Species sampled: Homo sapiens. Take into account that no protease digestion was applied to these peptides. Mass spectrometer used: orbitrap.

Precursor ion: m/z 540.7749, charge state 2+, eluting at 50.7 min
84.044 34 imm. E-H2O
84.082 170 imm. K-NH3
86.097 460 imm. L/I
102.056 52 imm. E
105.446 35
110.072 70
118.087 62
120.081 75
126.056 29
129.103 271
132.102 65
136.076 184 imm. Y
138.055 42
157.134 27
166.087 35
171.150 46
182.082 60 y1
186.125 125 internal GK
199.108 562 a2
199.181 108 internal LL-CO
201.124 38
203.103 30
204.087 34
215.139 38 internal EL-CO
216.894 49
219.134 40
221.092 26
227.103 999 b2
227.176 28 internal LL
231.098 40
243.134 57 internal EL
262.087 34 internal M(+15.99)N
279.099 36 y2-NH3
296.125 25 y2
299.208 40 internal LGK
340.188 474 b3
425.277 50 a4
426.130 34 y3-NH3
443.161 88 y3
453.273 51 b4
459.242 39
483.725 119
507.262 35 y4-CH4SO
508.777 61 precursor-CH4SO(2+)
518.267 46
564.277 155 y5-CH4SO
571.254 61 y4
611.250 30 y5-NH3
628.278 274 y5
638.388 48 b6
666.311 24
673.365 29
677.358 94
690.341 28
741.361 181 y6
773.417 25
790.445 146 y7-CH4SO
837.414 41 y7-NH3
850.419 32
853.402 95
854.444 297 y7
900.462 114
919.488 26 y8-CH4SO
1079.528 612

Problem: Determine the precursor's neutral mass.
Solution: Result 1079.535 Da; calc: (m/z − 1.00728) × 2.

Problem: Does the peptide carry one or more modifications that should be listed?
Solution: Yes, the peptide bears oxidation on M7.

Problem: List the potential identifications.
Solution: PELLGKM(+15.99)NY
Confidence: very strong, 99%

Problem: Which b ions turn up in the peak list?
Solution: b2, b3, b4 and b6.

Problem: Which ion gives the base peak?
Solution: Ion b2 is the peak at m/z 227.103: the first 2 residues (PE), charge 1+.

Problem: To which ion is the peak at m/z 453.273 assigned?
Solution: The peak at m/z 453.273 is b4: the first 4 residues (PELL), charge 1+.